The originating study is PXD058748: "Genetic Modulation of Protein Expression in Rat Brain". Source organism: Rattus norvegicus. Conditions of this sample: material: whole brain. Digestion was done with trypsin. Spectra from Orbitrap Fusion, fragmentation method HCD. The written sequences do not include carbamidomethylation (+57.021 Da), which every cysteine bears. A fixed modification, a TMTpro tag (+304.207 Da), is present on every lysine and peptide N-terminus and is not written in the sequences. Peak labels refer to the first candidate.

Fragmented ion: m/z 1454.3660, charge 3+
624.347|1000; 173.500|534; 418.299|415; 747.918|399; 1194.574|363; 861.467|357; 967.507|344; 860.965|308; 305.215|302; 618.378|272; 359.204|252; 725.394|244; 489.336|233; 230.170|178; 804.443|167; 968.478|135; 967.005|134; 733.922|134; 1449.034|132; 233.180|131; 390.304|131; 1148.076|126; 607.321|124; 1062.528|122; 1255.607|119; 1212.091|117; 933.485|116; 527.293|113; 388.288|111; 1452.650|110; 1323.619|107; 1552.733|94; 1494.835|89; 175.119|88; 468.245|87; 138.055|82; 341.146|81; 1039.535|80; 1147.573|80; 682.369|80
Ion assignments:
175.12: y1
359.20: y3
527.29: y5
624.35: y6
725.39: y7
968.48: y9
1194.57: y11
1323.62: y12
1452.65: y13
418.30: b1
489.34: b2
618.38: b3
804.44: b5
933.49: b6
1062.53: b7
1494.84: b8
747.92: b8 2+
860.97: b10 2+
967.01: b12 2+
607.32: y6-NH3
390.30: a1
341.15: int. PEN
305.22: whole tag
861.47: b10 2+ isotope
Ranked matches:
#1 LAEGEEEKPEPDGSSEESISTVEEPENETPPAPSR (confidence 99%)
Molecular formula: C171[13C]14H292N42[15N]4O74
Share of listed intensity explained: 70%
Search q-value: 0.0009
Protein match: Heterochromatin protein 1-binding protein 3 (Hp1bp3, Q6P747)
Protein positions: 57-91
Species: Rattus norvegicus
Observed mass: 4360.076 Da